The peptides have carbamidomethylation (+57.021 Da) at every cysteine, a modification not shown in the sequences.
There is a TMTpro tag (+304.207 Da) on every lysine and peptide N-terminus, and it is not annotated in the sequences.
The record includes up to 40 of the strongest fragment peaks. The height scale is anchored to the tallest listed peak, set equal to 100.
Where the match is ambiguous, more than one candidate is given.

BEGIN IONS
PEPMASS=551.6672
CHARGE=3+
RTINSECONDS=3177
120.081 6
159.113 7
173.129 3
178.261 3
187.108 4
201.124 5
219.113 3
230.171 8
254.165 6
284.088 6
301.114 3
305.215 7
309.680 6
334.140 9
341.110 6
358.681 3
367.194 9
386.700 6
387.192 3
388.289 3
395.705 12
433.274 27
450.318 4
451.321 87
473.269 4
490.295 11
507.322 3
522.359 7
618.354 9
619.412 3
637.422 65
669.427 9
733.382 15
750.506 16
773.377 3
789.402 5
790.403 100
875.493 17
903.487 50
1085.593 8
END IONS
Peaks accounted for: y1 451.321 | y3 637.422 | y4 750.506 | b1 433.274 | b2 490.295 | b3 618.354 | b4 733.382 | b5 790.403 | b6 903.487 | y3-H2O 619.412 | b2-NH3 473.269 | b5-NH3 773.377 | b8-H2O 1085.593 | a6 875.493 | internal SV-CO 159.113 | internal LS-CO 173.129 | internal SV 187.108 | internal LS 201.124 | internal GQD 301.114 | whole tag 305.215
Top candidate: QGQDGLLSVK [0.99]
Modified residues: only the fixed ones
Theoretical neutral mass: 1651.9754 Da
Error: +2.6 ppm
Intensity explained: 79%
Bonds covered: 8 of 9
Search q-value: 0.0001
Protein match: Endoplasmic reticulum resident protein 29 (Erp29, P57759)
Protein's organism: Mus musculus
Order taken from the database: S8-V9

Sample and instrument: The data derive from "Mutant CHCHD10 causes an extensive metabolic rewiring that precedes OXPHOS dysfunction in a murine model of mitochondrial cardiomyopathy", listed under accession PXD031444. Species of origin: Mus musculus. Experimental condition: material: heart. The protein sample was treated with trypsin for digestion. These are HCD spectra acquired on Orbitrap Fusion Lumos.